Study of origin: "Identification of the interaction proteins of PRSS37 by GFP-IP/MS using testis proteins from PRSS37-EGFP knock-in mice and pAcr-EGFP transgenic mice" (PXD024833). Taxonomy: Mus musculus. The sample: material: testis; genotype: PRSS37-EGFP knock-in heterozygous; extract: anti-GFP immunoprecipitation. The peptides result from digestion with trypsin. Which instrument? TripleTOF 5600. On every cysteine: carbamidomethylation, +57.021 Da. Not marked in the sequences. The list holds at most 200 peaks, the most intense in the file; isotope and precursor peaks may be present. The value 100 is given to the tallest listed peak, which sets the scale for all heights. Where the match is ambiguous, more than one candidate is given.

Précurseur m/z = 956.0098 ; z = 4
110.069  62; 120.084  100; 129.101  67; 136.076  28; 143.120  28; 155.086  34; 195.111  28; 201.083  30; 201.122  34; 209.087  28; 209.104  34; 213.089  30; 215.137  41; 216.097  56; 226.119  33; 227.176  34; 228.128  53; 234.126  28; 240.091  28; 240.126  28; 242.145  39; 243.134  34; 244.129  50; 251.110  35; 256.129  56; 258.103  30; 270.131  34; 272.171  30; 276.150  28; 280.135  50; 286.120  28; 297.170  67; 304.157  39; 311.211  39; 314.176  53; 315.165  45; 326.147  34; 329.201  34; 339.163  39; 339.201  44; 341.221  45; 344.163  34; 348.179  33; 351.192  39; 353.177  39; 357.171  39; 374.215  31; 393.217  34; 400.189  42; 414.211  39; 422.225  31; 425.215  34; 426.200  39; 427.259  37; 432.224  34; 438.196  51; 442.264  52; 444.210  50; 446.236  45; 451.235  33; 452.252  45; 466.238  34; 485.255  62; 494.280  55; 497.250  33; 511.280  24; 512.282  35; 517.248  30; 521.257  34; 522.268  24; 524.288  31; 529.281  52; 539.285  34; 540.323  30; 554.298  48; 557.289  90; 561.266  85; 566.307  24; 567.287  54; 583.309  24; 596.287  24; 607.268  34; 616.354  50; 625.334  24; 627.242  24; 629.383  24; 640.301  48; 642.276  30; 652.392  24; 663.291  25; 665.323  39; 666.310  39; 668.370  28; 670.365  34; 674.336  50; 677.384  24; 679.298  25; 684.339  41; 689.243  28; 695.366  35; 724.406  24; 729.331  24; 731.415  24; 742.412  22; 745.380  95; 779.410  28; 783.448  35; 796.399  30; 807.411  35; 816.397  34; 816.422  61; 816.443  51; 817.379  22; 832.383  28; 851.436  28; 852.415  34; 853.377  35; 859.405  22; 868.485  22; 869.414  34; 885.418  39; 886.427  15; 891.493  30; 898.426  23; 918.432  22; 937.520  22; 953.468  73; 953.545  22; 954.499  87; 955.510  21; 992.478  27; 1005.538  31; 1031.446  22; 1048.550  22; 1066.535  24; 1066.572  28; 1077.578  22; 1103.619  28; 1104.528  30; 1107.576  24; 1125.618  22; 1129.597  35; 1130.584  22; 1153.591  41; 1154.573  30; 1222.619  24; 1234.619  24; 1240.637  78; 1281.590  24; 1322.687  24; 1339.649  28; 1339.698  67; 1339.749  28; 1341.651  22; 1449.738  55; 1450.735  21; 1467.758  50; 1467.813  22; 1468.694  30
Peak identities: 304.157 [y_2 +ER], 432.224 [y_3 +Q], 561.266 [y_4 +E], 674.336 [y_5 +L], 745.380 [y_6 +A], 816.422 [y_7 +A], 953.468 [y_8 +H], 1066.572 [y_9 +L], 1153.591 [y_10 +S], 1240.637 [y_11 +S], 414.211 [y_11^3], 1339.698 [y_12 +V], 1467.758 [y_13 +Q], 244.129 [b_2 +DK], 315.165 [b_3 +A], 444.210 [b_4 +E], 557.289 [b_5 +I], 670.365 [b_6 +L], 783.448 [b_7 +L], 1125.618 [b_10 +QVD], 1077.578 [b_19^2], 1130.584 [b_31^3], 1048.550 [y_9-H2O], 1222.619 [y_11-H2O], 1322.687 [y_12-NH3], 1449.738 [y_13-H2O], 226.119 [b_2-H2O], 426.200 [b_4-H2O], 539.285 [b_5-H2O], 554.298 [b_10-H2O^2], 425.215 [internal SSLH], 442.264 [internal KAEI], 110.069 [imm H], 1450.735 [y_13-H2O isotope]
Top hit: DKAEILLQVDESQSIKNELTVQVSSLHAALEQER (confidence 99%)
Calculated monoisotopic mass: 3819.9854 Da
Share of listed intensity explained: 27%
Bond coverage: 20 of 33
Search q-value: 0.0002
Observed mass: 3820.010 Da